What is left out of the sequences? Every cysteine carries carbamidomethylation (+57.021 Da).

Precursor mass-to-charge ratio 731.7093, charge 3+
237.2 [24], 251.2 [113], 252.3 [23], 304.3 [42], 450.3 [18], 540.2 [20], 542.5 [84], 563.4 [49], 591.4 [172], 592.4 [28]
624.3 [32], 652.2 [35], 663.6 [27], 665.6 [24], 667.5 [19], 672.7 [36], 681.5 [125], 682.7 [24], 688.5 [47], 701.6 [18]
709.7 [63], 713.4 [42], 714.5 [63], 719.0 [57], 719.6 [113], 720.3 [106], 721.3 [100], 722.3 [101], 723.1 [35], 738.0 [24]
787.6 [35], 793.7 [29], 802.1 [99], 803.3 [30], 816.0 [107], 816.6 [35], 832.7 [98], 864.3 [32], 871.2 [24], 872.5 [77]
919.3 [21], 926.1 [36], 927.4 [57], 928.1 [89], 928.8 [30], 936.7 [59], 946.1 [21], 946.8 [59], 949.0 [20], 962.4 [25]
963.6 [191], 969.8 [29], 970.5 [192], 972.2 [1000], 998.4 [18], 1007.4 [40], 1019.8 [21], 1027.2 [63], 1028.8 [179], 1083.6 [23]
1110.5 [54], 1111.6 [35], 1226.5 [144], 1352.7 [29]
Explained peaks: 591.4 -> y5+; 719.6 -> y6+; 832.7 -> y7+; 946.8 -> y8+; 1083.6 -> y9+; 542.5 -> y9++; 665.6 -> y11++; 787.6 -> y13++; 816.0 -> y14++; 872.5 -> y15++; 936.7 -> y16++; 972.2 -> y17++; 1028.8 -> y18++; 251.2 -> b2+; 450.3 -> b4+; 563.4 -> b5+; 1110.5 -> b10+; 624.3 -> b11++; 681.5 -> b12++; 738.0 -> b13++; 802.1 -> b14++; 304.3 -> b3-H2O+; 592.4 -> y5+ 13C; 1111.6 -> b10+ 13C
Possible identities:
1. HLAQIGDEMDHNIQPTLVR[Label:13C(6)], 0.99
Modified residues: a heavy SILAC label on R19; Formula: C87[13C]6H151N29O30S; Calculated mass: 2192.1104 Da; Mass error: -2.0 ppm; Intensity explained: 57%; Backbone bonds with an ion: 12 of 18; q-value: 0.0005; Source protein: BH3-interacting domain death agonist (Bid, P70444); Stretches of unproven order: D7-E8, M9-D10, P15-R19

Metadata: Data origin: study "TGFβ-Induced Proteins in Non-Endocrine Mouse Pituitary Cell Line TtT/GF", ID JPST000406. Source species: Mus musculus. The sample was digested using trypsin. Data acquired on LTQ Orbitrap. Fragment tolerance: 0.5 m/z.